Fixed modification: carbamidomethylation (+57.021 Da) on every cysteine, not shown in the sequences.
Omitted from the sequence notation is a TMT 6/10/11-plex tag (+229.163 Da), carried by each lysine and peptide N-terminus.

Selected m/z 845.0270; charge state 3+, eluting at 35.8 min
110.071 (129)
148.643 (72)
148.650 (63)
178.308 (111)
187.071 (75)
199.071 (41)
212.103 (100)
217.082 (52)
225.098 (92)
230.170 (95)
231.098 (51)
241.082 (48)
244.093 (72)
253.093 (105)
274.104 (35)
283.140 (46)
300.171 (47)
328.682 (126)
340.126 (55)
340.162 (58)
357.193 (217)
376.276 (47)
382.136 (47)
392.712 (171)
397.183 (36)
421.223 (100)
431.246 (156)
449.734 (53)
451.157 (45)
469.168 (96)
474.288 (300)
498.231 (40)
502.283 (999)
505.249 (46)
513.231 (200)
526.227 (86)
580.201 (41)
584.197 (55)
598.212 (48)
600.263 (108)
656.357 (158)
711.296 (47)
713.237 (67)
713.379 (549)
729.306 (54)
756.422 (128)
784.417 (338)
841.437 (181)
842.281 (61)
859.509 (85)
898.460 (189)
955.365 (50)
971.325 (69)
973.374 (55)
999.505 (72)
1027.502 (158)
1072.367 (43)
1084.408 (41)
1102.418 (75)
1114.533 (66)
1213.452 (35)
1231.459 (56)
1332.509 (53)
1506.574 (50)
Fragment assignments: 513.23 -> y4, 600.26 -> y5 +S, 729.31 -> y6 +E, 973.37 -> y8 +ED, 1102.42 -> y9 +E, 1231.46 -> y10 +E, 1332.51 -> y11 +T, 1506.57 -> y13 +SS, 431.25 -> b3 +SGG, 502.28 -> b4 +A, 656.36 -> b6 +PG, 713.38 -> b7 +G, 784.42 -> b8 +A, 841.44 -> b9 +G, 898.46 -> b10 +G, 1027.50 -> b11 +E, 1114.53 -> b12 +S, 711.30 -> y6-H2O, 955.37 -> y8-H2O, 1084.41 -> y9-H2O, 1213.45 -> y10-H2O, 474.29 -> a4, 756.42 -> a8, 999.51 -> a11, 187.07 -> int. GE, 199.07 -> int. ES-H2O, 212.10 -> int. PGG, 217.08 -> int. ES, 225.10 -> int. SH, 231.10 -> int. TE, 244.09 -> int. GGE, 253.09 -> int. HD, 274.10 -> int. GES, 283.14 -> int. GGAP, 340.13 -> int. SHD, 340.16 -> int. PGGAG, 382.14 -> int. HDE, 397.18 -> int. PGGAGG, 469.17 -> int. DESH, 110.07 -> immonium H, 230.17 -> whole tag
Candidate: SGGAPGGAGGESSTEEEDESHDEL (confidence 0.99)
Mods: only the fixed ones
Elemental formula: C97[13C]4H154N27[15N]O48
Precursor mass error: +0.7 ppm
Bond coverage: 16 of 23
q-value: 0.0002
Measured neutral mass: 2532.059 Da
Order not fixed by the main ion series: S1-G3, P5-G6, E17-D18, H21-L24

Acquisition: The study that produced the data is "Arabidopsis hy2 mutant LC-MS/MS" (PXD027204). Species sampled: Arabidopsis thaliana. The sample: strain: Col-4; material: seedlings; genotype: wild type; medium: half-strength Murashige and Skoog, 1% sucrose, agar; fraction: 5. The protein sample was treated with trypsin for digestion. Tandem mass spectra were obtained on Orbitrap Fusion Lumos by means of HCD fragmentation.